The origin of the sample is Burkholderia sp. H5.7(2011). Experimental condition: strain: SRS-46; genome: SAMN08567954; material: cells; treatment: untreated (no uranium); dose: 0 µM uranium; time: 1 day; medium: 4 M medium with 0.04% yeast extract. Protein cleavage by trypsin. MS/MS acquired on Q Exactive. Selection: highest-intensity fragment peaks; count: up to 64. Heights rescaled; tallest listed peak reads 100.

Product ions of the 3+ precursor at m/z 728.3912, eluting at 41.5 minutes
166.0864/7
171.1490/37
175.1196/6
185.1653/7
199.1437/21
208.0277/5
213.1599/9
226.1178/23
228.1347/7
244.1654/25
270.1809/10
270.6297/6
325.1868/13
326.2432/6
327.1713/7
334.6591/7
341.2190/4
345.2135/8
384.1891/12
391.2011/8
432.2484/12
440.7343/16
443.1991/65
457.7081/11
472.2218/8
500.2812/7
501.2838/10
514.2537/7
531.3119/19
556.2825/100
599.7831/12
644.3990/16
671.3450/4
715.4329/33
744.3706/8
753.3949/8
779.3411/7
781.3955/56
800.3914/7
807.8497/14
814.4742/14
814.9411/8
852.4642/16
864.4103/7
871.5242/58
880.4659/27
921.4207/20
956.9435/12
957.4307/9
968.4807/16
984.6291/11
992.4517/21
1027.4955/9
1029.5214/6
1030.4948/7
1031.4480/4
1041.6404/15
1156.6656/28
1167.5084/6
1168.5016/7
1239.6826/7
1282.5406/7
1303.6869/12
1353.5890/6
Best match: GRNDIPQVM(+15.99)N(+0.98)GLGVAIVSTPK [0.90]
Modifications: oxidation on M9 and deamidation on N10
Error: +4.7 ppm
Explained intensity: 64%
Cleavages seen: 14 of 20
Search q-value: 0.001
Precursor neutral mass: 2182.152 Da
Ion assignments:
244.1654 → y2
345.2135 → y3
432.2484 → y4
531.3119 → y5
644.3990 → y6
715.4329 → y7
871.5242 → y9
1041.6404 → y11
1156.6656 → y12
1303.6869 → y13
443.1991 → b4
556.2825 → b5
327.1713 → b6^2
781.3955 → b7
391.2011 → b7^2
880.4659 → b8
440.7343 → b8^2
1027.4955 → b9
514.2537 → b9^2
753.3949 → a7
852.4642 → a8
185.1653 → IV-CO internal
213.1599 → IV internal
226.1178 → PQ internal
228.1347 → QV internal
270.1809 → LGV internal
325.1868 → PQV internal
341.2190 → LGVA internal
472.2218 → PQVM(+15.99) internal